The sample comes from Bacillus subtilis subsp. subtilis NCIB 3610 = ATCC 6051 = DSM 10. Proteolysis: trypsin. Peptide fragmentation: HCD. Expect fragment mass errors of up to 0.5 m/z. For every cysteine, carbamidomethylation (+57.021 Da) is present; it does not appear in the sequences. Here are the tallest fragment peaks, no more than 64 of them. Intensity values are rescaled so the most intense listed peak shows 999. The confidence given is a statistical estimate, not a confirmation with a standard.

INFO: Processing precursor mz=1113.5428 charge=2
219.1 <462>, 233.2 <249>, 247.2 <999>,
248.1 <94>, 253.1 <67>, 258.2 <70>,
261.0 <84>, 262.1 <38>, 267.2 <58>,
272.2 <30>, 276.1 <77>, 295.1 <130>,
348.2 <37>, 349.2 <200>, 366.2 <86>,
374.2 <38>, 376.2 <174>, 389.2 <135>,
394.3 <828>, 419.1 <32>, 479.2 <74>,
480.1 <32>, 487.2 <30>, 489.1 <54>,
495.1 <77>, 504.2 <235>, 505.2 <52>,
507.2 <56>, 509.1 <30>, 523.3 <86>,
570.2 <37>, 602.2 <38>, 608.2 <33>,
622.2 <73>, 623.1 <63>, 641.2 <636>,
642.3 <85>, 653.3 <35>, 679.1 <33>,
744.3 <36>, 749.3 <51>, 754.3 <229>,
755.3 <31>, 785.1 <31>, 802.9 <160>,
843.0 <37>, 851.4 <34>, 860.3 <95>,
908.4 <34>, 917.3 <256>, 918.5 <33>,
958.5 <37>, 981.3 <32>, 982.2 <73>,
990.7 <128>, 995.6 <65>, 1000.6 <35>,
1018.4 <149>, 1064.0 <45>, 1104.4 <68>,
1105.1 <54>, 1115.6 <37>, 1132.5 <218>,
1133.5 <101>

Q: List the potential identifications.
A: VFFIDGSNDVNTYIHDLEK
Est. probability: 99%

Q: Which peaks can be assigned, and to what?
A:
| m/z | ion |
|---|---|
| 276.1 | y2 |
| 389.2 | y3 |
| 504.2 | y4 |
| 641.2 | y5 |
| 754.3 | y6 |
| 917.3 | y7 |
| 1018.4 | y8 |
| 1132.5 | y9 |
| 802.9 | y14(2+) |
| 860.3 | y15(2+) |
| 990.7 | y17(2+) |
| 1064.0 | y18(2+) |
| 247.2 | b2 |
| 394.3 | b3 |
| 507.2 | b4 |
| 622.2 | b5 |
| 995.6 | b9 |
| 258.2 | y2-H2O |
| 487.2 | y4-NH3 |
| 1000.6 | y8-H2O |
| 1115.6 | y9-NH3 |
| 376.2 | b3-H2O |
| 489.1 | b4-H2O |
| 219.1 | a2 |
| 366.2 | a3 |
| 479.2 | a4 |
| 505.2 | y4+i |
| 642.3 | y5+i |
| 755.3 | y6+i |
| 1133.5 | y9+i |

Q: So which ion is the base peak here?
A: That peak, m/z 247.2, is b2: the first 2 residues (VF), charge 1+.

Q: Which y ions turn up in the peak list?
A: y2, y3, y4, y5, y6, y7, y8, y9, y14, y15, y17 and y18.

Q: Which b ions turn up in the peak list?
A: b2, b3, b4, b5 and b9.

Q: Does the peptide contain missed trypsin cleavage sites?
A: No.